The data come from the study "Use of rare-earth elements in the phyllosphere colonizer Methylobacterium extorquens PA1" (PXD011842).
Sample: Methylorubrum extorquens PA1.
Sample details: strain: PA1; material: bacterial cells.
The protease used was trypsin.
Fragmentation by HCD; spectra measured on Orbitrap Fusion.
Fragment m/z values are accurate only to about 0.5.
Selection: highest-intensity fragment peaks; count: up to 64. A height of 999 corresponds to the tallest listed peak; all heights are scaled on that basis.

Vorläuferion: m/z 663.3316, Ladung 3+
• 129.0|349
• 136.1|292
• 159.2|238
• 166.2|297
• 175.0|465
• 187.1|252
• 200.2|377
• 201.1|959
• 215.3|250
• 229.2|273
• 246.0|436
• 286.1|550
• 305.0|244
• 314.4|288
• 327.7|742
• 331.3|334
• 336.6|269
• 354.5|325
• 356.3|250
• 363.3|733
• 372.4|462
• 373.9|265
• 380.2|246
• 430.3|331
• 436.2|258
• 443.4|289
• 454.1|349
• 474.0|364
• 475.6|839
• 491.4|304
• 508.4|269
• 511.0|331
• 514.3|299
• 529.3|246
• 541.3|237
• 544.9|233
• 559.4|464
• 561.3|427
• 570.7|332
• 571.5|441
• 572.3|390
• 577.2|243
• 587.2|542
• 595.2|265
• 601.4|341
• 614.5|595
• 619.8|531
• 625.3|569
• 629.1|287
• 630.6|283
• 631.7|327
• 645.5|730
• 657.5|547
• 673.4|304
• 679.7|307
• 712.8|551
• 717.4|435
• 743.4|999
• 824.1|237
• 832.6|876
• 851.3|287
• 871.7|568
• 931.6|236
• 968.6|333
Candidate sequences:
1. RQASQTAQADVDSAEAALR [firm]
Modifications: none | Calculated monoisotopic mass: 1986.9719 Da | Mass error: +0.5 ppm | Bonds covered: 14 of 18 | Order taken from the database: R1-A3, A9-D10
Peak assignments:
ion	m/z
b7	743.4
y8	832.6
p-H2O+++	657.5
y1	175.0
y5	559.4
b7++	372.4
b5	571.5
y7	717.4
y4	430.3
b4	443.4
b17++	851.3
y6	630.6
b6++	336.6
b8++	436.2
b3	356.3
b10++	529.3
y5-H2O	541.3
y9	931.6